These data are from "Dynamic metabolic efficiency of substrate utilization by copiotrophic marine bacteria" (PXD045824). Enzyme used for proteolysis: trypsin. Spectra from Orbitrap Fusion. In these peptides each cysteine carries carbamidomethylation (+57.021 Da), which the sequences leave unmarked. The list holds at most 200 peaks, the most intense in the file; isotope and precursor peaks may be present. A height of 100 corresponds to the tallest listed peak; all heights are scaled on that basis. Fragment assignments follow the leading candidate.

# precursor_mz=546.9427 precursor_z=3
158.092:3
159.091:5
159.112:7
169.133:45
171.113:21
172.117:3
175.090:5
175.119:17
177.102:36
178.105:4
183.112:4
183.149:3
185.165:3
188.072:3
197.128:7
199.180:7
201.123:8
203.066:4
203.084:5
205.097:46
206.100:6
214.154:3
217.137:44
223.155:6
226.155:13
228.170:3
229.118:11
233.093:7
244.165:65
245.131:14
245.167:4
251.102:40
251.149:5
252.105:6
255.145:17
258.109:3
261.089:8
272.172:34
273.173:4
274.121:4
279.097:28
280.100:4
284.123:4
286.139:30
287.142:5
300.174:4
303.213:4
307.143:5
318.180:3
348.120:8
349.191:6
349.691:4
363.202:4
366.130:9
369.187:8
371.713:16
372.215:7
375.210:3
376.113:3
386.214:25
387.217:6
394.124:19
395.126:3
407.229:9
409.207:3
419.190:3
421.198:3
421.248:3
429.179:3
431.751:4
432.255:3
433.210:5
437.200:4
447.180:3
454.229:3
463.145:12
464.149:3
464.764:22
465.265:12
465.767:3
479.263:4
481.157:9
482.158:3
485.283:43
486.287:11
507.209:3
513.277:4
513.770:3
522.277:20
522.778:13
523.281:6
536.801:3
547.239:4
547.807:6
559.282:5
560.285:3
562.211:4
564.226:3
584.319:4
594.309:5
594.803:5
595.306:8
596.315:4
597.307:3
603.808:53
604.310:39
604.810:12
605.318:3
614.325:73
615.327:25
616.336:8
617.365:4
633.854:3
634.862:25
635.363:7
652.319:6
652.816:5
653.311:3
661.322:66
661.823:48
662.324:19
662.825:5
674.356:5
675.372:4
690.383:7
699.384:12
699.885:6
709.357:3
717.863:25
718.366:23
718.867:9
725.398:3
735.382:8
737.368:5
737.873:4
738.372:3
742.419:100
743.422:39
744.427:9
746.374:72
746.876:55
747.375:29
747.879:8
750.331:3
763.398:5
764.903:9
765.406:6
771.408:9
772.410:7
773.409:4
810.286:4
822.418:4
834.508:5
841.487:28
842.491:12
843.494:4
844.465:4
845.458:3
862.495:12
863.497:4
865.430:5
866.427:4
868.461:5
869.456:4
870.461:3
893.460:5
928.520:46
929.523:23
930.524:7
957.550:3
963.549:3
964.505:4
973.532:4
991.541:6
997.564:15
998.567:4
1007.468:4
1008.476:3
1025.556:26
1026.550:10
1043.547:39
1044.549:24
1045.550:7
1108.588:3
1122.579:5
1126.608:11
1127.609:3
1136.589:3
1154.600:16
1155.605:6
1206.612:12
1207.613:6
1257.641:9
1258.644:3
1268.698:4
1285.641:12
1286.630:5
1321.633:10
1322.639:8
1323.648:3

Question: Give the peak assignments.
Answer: y1 175.12 | y2 272.17 | y3 386.21 | y4 485.28 | y5 614.33 | y6 742.42 | y6^2+ 371.71 | y7 841.49 | y7^2+ 421.25 | y8 928.52 | y8^2+ 464.76 | y9 1043.55 | y9^2+ 522.28 | y10 1206.61 | y10^2+ 603.81 | y11 1321.63 | y11^2+ 661.32 | y12^2+ 717.86 | y13^2+ 746.37 | b2 205.10 | b3 318.18 | b4 433.21 | y1-NH3 158.09 | y2-NH3 255.15 | y3-NH3 369.19 | y6-NH3 725.40 | y6-NH3^2+ 363.20 | y9-H2O^2+ 513.28 | y10-H2O^2+ 594.80 | y11-H2O^2+ 652.32 | y12-NH3^2+ 709.36 | y13-H2O^2+ 737.37 | b3-H2O 300.17 | a2 177.10 | internal GL 171.11 | internal LD-CO 201.12 | internal DS 203.07 | internal VK 228.17 | internal LD 229.12 | internal DY-CO 251.10 | internal DY 279.10 | internal GLD 286.14 | internal YDS-H2O 348.12 | internal YDS 366.13 | internal DYD 394.12 | internal DYDS 481.16 | internal LDYD 507.21 | internal GL 13C 172.12 | a2 13C 178.11 | b2 13C 206.10 | internal DY-CO 13C 252.11 | y2 13C 273.17 | internal DY 13C 280.10 | internal GLD 13C 287.14 | y6^2+ 13C 372.22 | y3 13C 387.22 | internal DYD 13C 395.13 | y8^2+ 13C 465.27 | y8^2+ 13C2 465.77 | internal DYDS 13C 482.16 | y4 13C 486.29 | y9^2+ 13C 522.78 | y9^2+ 13C2 523.28 | y10-H2O^2+ 13C 595.31 | y10^2+ 13C 604.31 | y10^2+ 13C2 604.81 | y10^2+ 13C3 605.32 | y5 13C 615.33 | y5 13C2 616.34 | y11-H2O^2+ 13C 652.82 | y11^2+ 13C 661.82 | y11^2+ 13C2 662.32 | y11^2+ 13C3 662.83 | y12^2+ 13C 718.37 | y12^2+ 13C2 718.87 | y13-H2O^2+ 13C 737.87 | y13-H2O^2+ 13C2 738.37 | y6 13C 743.42 | y6 13C2 744.43 | y13^2+ 13C 746.88 | y13^2+ 13C2 747.38 | y13^2+ 13C3 747.88 | y7 13C 842.49 | y7 13C2 843.49 | y8 13C 929.52 | y8 13C2 930.52 | y9 13C 1044.55 | y9 13C2 1045.55 | y10 13C 1207.61 | y11 13C 1322.64 | y11 13C2 1323.65

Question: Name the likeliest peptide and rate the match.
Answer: FGLDYDSVKEVNPR [99%]

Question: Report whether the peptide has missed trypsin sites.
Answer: 1 missed: after K9.

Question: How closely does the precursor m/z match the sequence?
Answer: We calculate m/z 546.9423, so the error is +0.8 ppm.

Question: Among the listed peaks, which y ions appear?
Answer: y1, y2, y3, y4, y5, y6, y7, y8, y9, y10, y11, y12 and y13.

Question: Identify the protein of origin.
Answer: CAIB/BAIF family protein (SPO0820, Q5LV82, Ruegeria pomeroyi), residues 108 to 121.